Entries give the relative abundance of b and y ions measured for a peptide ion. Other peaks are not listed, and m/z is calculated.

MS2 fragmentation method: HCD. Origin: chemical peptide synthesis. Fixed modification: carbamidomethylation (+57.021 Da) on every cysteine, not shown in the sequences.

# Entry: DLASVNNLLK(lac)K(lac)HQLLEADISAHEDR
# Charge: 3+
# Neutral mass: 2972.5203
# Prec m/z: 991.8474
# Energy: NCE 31
peak_mz Intensity assignment
175.119 100 y1
229.118 43 b2
290.146 23 y2
300.155 12 b3
357.662 8 y6(2+)
387.187 11 b4
414.204 3 y7(2+)
419.188 8 y3
486.256 11 b5
507.236 21 y9(2+)
556.247 24 y4
628.299 25 y11(2+)
714.317 15 y6
748.871 1 y13(2+)
803.433 15 b13(2+)
817.400 4 y14(2+)
827.401 29 y7
917.458 37 y15(2+)
942.428 14 y8
1013.465 13 y9
1017.516 20 y16(2+)
1074.058 18 y17(2+)
1074.071 18 b18(2+)
1142.507 9 y10
1187.622 4 y19(2+)
1209.647 4 b21(2+)
1244.643 15 y20(2+)
1255.591 26 y11
1337.693 17 y22(2+)
1340.742 3 b11
1368.675 10 y12
1477.801 3 b12
1633.793 3 y14
END

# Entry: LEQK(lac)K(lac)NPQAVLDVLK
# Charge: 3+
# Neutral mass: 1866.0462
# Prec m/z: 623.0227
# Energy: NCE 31
peak_mz Intensity assignment
147.113 100 y1
243.134 34 b2
260.197 16 y2
286.158 4 b4(2+)
359.265 15 y3
371.193 23 b3
443.237 7 b6(2+)
474.292 13 y4
491.764 4 b7(2+)
491.800 47 y9(2+)
571.309 12 b4
587.376 15 y5
591.312 10 b9(2+)
686.445 25 y6
697.388 1 b11(2+)
757.482 62 y7
771.425 11 b5
877.488 1 y14(2+)
885.468 7 b6
885.540 10 y8
982.520 14 b7
982.593 13 y9
1280.684 4 b10
1508.796 1 b12
END

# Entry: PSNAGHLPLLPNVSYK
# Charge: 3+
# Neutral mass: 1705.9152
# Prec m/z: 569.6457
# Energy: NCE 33
peak_mz Intensity assignment
147.113 23 y1
185.092 13 b2
282.630 41 b6(2+)
299.135 7 b3
310.176 10 y2
339.172 16 b7(2+)
354.190 7 y6(2+)
370.172 3 b4
387.698 9 b8(2+)
397.208 12 y3
427.194 8 b5
444.240 9 b9(2+)
496.277 7 y4
515.800 11 y9(2+)
564.253 70 b6
610.320 7 y5
677.337 33 b7
707.372 100 y6
805.438 4 y15(2+)
820.456 30 y7
887.473 13 b9
933.540 12 y8
1000.557 5 b10
1030.593 59 y9
1143.677 6 y10
END